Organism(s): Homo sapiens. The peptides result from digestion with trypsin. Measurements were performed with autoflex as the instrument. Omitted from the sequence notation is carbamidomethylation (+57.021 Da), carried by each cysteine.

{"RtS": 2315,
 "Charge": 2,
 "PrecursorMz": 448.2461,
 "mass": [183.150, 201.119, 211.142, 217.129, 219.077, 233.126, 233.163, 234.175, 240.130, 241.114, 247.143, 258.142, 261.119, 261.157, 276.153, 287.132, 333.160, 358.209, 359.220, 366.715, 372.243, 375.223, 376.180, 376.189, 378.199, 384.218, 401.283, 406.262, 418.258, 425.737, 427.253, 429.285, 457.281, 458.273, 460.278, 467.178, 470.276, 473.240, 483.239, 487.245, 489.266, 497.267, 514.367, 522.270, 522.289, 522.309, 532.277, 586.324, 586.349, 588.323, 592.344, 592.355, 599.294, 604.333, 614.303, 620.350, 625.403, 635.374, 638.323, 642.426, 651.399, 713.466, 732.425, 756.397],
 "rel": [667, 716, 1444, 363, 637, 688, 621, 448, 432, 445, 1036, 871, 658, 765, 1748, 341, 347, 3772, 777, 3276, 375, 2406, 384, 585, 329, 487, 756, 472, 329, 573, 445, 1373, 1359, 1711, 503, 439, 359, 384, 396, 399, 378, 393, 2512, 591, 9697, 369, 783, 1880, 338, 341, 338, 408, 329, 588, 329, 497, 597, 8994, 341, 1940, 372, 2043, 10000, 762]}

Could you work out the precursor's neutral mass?
By the relation M = (m/z − 1.00728) × 2, M is 894.478 Da.

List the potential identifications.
{"YPIFVEK": 0.99}

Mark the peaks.
211.142 -> internal PI, 233.126 -> a2, 233.163 -> internal IF-CO, 247.143 -> internal FV, 258.142 -> y2-H2O, 261.119 -> b2, 261.157 -> internal IF, 276.153 -> y2, 358.209 -> internal PIF, 366.715 -> y6++, 375.223 -> y3, 457.281 -> internal PIFV, 489.266 -> internal IFVE, 522.289 -> y4, 586.324 -> internal PIFVE, 635.374 -> y5, 732.425 -> y6